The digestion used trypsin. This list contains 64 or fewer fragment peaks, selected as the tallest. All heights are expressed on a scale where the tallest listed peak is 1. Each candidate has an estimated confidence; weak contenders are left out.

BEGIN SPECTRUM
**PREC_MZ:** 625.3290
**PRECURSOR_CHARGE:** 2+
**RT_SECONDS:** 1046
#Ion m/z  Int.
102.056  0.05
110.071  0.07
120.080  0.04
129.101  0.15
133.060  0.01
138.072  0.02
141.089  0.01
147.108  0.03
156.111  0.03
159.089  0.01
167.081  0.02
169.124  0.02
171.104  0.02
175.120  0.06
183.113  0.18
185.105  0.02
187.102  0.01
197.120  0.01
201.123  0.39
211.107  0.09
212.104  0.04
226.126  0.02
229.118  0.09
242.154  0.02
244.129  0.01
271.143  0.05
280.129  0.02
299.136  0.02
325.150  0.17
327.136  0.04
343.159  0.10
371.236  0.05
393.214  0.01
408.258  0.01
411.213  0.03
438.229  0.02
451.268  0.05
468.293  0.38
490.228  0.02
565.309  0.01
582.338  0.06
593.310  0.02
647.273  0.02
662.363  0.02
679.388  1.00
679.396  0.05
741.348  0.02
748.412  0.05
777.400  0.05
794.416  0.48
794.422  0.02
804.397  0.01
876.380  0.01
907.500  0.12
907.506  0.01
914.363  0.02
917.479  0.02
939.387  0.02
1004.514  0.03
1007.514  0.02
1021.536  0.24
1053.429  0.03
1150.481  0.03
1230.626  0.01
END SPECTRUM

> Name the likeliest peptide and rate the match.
{"EVNLDPNPPVR": "99%"}

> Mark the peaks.
679.388 y6 | 794.416 y7 | 201.123 a2 | 468.293 y4 | 1021.536 y9 | 325.150 b3-H2O | 907.500 y8 | 343.159 b3 | 229.118 b2 | 211.107 b2-H2O | 582.338 y5 | 175.120 y1 | 451.268 y4-NH3 | 102.056 a1 | 371.236 y3 | 777.400 y7-NH3 | 212.104 int(PN) | 1004.514 y9-NH3 | 438.229 b4-H2O | 662.363 y6-NH3 | 565.309 y5-NH3

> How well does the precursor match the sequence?
m/z (calc) = 625.3304; error = -2.2 ppm.

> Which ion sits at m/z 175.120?
m/z 175.120 corresponds to y1, i.e. the last residue (R), charge 1+.

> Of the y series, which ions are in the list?
y1, y3, y4, y5, y6, y7, y8 and y9.